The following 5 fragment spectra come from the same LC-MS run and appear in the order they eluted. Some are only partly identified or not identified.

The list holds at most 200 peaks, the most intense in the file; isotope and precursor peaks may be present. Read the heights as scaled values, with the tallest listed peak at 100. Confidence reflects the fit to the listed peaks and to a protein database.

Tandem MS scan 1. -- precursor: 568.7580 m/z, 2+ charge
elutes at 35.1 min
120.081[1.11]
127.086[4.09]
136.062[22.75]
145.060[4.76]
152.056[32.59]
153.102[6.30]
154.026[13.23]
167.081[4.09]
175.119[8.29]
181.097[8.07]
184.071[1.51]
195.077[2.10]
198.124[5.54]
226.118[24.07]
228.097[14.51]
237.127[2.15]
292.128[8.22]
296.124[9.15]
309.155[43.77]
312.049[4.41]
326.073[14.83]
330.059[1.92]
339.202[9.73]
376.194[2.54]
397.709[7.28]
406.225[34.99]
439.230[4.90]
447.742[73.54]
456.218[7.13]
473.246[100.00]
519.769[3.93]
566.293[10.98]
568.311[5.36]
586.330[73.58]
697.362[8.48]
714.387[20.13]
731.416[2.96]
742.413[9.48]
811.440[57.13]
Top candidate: SGT[Phospho]PQLPSNR
Chance of being right: 0.99
Runners-up: none close
Error: -0.8 ppm; Explained intensity: 72%; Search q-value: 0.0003; Taxon: Homo sapiens
Peak assignments: 473.25 y4, 586.33 y5, 447.74 y8-H3PO4^2, 811.44 y7, 406.23 y7^2, 226.12 int. PQ, 714.39 y6, 326.07 b3, 228.10 b3-H3PO4, 566.29 b6-H3PO4, 339.20 int. PQL, 697.36 y6-NH3, 175.12 y1, 397.71 y7-NH3^2, 456.22 y4-NH3, 198.12 int. PQ-CO, 145.06 b2, 519.77 precursor-H3PO4^2, 376.19 y3

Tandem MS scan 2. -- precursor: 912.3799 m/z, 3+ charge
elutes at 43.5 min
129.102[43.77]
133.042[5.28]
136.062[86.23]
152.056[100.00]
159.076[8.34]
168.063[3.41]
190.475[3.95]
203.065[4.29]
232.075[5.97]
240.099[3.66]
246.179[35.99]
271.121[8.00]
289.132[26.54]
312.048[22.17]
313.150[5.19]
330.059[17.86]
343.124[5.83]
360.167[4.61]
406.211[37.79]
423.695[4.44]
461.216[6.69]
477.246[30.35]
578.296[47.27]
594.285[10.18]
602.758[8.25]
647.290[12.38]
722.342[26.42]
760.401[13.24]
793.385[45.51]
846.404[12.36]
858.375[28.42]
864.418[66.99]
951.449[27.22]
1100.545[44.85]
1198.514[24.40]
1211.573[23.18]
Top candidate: KGGSYTQAASSDSAQGS[Phospho]DVS[Phospho]LTAC[Carbamidomethyl]KV
Chance of being right: 0.40
Runners-up: KGGSYTQAASSDS[Phospho]AQGSDVS[Phospho]LTAC[Carbamidomethyl]KV, 0.25; KGGSYTQAASS[Phospho]DSAQGSDVS[Phospho]LTAC[Carbamidomethyl]KV, 0.25
These differ only in where the modification sits.
Taxon: Homo sapiens
Peak assignments (top candidate): 864.42 b9, 578.30 y5, 793.39 b8, 406.21 y3, 246.18 y2, 477.25 y4, 858.38 y7, 951.45 b10, 289.13 b6-NH3^2, 722.34 b7, 1198.51 y11-H3PO4, 760.40 y7-H3PO4, 647.29 b14-H2O^2, 846.40 b9-H2O, 594.29 b6, 159.08 int. AS, 461.22 int. TAC[Carbamidomethyl]K, 232.08 int. AC[Carbamidomethyl], 133.04 immonium C(cam), 313.15 b4-NH3, 360.17 int. AC[Carbamidomethyl]K, 203.07 int. SD

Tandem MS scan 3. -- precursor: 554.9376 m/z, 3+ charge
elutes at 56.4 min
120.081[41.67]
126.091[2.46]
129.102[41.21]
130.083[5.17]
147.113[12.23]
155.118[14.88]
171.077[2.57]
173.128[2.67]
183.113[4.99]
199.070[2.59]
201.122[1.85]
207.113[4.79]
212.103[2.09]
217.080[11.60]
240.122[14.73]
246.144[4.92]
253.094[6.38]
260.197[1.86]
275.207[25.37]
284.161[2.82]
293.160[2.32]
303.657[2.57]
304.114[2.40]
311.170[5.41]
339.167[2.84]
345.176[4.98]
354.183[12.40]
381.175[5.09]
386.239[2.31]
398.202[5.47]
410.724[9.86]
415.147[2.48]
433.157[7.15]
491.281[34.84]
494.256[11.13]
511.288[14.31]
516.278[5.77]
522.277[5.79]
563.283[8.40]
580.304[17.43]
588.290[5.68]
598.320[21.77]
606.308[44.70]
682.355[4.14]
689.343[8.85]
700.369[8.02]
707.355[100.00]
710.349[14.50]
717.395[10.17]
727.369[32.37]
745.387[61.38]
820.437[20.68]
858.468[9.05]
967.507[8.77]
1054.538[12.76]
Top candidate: S[Phospho]LTNLSFLTDSEKK
Chance of being right: 0.75
Runners-up: SLT[Phospho]NLSFLTDSEKK, 0.25
These differ only in where the modification sits.
Taxon: Homo sapiens
Peak assignments (top candidate): 707.36 y6, 745.39 b7-H3PO4, 606.31 y5, 120.08 immonium F, 129.10 y1-H2O, 491.28 y4, 275.21 y2, 598.32 b6-H3PO4, 820.44 y7, 511.29 b5-H3PO4, 1054.54 y9, 354.18 y6^2, 147.11 y1, 217.08 int. TD, 410.72 y7^2, 858.47 b8-H3PO4, 689.34 y6-H2O, 967.51 y8, 433.16 int. TDSE, 253.09 a2, 522.28 precursor-H3PO4^3, 398.20 b4-H3PO4, 183.11 b2-H3PO4, 345.18 y6-H2O^2, 246.14 y4^2, 284.16 b3-H3PO4, 173.13 int. LS-CO, 199.07 int. TD-H2O, 303.66 y5^2, 304.11 int. TDS, 386.24 y3-H2O, 201.12 int. LS

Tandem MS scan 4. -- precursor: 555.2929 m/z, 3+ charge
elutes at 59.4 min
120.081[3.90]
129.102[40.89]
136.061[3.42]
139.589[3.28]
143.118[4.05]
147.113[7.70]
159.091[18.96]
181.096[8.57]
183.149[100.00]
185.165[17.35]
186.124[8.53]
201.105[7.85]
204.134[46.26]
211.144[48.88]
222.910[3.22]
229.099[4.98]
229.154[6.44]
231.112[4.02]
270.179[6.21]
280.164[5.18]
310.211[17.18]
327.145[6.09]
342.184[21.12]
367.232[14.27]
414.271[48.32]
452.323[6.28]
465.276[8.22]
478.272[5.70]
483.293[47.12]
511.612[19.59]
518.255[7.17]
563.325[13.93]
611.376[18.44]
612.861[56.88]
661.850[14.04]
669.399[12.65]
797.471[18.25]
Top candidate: MPIVGLGTWKS[Phospho]PLGK
Chance of being right: 0.99
Runners-up: none close
Error: +0.0 ppm; Explained intensity: 86%; Taxon: Homo sapiens
Peak assignments: 183.15 int. PI-CO, 612.86 y12-H3PO4^2, 211.14 int. PI, 414.27 y4, 483.29 y5-H3PO4, 204.13 y2, 129.10 y1-H2O, 342.18 b3, 511.61 y14^3, 159.09 immonium W, 797.47 y7-H3PO4, 310.21 int. PIV, 367.23 int. PIVG, 661.85 y12^2, 563.33 y11-H3PO4^2, 669.40 y13-H3PO4^2, 186.12 y2-H2O, 201.11 a2, 147.11 y1, 518.26 y9-H2O^2, 270.18 int. IVG, 478.27 y9-H3PO4^2, 229.10 b2

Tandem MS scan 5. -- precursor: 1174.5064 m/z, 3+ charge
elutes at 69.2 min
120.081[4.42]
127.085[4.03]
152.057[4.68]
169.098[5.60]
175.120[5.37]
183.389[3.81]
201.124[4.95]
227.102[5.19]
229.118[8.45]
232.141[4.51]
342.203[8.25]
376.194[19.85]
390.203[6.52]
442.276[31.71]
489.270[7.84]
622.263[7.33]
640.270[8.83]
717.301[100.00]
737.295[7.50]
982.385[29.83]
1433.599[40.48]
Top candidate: EVIFLGPAPAC[Carbamidomethyl]PEAWGS[Phospho]PEPGPAESSADMDGSGR
Chance of being right: 0.90
Runners-up: none close
Error: +0.6 ppm; Explained intensity: 84%; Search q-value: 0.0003; Taxon: Homo sapiens
Peak assignments: 717.30 y15^2, 1433.60 y15, 982.39 y10, 376.19 y4, 640.27 y13^2, 229.12 b2, 342.20 b3, 489.27 b4, 737.30 y7, 622.26 y6, 169.10 int. PA, 175.12 y1, 227.10 int. PE, 201.12 a2, 232.14 y2, 120.08 immonium F

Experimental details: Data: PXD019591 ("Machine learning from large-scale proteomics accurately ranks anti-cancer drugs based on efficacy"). The sample is from Homo sapiens. The protease here was trypsin. For these measurements the instrument was Q Exactive Plus.